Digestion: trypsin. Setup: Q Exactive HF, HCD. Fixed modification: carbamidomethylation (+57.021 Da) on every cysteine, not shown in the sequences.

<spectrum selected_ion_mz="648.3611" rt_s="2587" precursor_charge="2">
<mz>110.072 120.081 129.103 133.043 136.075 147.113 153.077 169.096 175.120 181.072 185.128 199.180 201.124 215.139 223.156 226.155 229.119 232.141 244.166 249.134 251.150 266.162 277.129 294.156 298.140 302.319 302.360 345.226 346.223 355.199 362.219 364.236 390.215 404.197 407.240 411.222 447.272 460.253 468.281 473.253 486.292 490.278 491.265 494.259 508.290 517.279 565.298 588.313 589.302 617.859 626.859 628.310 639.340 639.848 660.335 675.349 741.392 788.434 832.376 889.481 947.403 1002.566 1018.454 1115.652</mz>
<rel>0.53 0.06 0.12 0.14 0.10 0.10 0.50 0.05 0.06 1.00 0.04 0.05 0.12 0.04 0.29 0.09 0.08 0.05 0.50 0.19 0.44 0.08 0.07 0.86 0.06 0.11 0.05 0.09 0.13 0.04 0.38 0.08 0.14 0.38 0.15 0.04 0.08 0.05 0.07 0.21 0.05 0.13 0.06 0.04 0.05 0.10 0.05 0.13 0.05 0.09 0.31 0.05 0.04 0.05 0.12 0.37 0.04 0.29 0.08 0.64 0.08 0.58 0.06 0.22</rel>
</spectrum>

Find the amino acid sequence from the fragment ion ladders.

In neutral form, the 2+ precursor at m/z 648.3611 has a mass of 1294.708 Da.

y ions in order from the C-terminus, measured from water plus a proton (19.018):
y1 147.113: +128.095 = K
y2 244.166: +97.053 = P
y3 404.197: +160.031 = C(+57.02)
y4 517.279: +113.082 = L/I
y5 588.313: +71.034 = A
y6 675.349: +87.036 = S
y7 788.434: +113.085 = L/I
y8 889.481: +101.047 = T
y9 1002.566: +113.085 = L/I
y10 1115.652: +113.086 = L/I
Spacing between the final y ion and MH+: 180.06 = H with the terminal +43.01

b ladder (N-terminus first), start = proton (1.007):
b1 181.072: +180.065 = H with the terminal +43.01
b2 294.156: +113.084 = L/I
b3 407.240: +113.084 = L/I
b4 508.290: +101.050 = T

Matched peptide: (carb)-HLLTISALCPK. Calculated mass: 1294.707 Da. The masses do not tell L from I, so that choice is not read from the ladders.

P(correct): 90%
Matched peaks: 181.072 [b1], 294.156 [b2], 889.481 [y8], 1002.566 [y9], 110.072 [imm. H], 153.077 [a1], 244.166 [y2], 404.197 [y3], 675.349 [y6], 788.434 [y7], 1115.652 [y10], 407.240 [b3], 133.043 [imm. C(cam)], 588.313 [y5], 490.278 [b4-H2O], 129.103 [y1-H2O], 201.124 [IS internal], 517.279 [y4], 147.113 [y1], 226.155 [y2-H2O], 266.162 [a2], 639.848 [precursor-NH3++], 508.290 [b4], 185.128 [AL internal], 215.139 [LT internal]